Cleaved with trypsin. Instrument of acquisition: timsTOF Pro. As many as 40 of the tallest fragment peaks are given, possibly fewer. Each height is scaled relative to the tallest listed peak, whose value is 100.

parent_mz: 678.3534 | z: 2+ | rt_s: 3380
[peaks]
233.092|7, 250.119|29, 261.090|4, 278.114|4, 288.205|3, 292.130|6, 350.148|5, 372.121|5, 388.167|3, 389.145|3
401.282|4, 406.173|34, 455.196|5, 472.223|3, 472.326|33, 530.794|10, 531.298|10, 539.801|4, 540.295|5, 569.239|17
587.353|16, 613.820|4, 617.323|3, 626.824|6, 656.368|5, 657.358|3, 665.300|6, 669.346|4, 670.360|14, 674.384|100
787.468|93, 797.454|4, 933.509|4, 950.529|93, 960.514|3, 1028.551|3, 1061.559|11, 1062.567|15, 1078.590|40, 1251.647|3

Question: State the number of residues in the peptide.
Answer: The peptide is 11 residues long.

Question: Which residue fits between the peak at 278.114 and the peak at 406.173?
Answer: The two peaks differ by 128.059; this matches glutamine (Q), residue mass 128.059.

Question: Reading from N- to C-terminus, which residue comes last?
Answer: Arginine (R).

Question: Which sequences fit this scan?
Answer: NYQYISDALIR (very high)

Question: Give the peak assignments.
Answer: 288.21: y2, 472.33: y4, 587.35: y5, 674.38: y6, 787.47: y7, 950.53: y8, 1078.59: y9, 539.80: y9²⁺, 278.11: b2, 406.17: b3, 569.24: b4, 656.37: y6-H2O, 657.36: y6-NH3, 933.51: y8-NH3, 1061.56: y9-NH3, 530.79: y9-H2O²⁺, 261.09: b2-NH3, 388.17: b3-H2O, 389.15: b3-NH3, 665.30: b5-NH3, 250.12: a2, 669.35: precursor-H2O²⁺, 292.13: internal-YQ, 455.20: internal-YQY, 531.30: y9-H2O²⁺ M+1

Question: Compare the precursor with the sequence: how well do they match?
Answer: Theoretical m/z 678.3513; mass error +3.0 ppm.

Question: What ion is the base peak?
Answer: Identity of m/z 674.384: y6 - the last 6 residues (SDALIR), charge 1+.

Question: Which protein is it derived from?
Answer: BOS complex subunit NCLN (EDS130_LOCUS7806, A0A814F742, Adineta ricciae), residues 418 to 428; number of other genes with the same peptide: 7.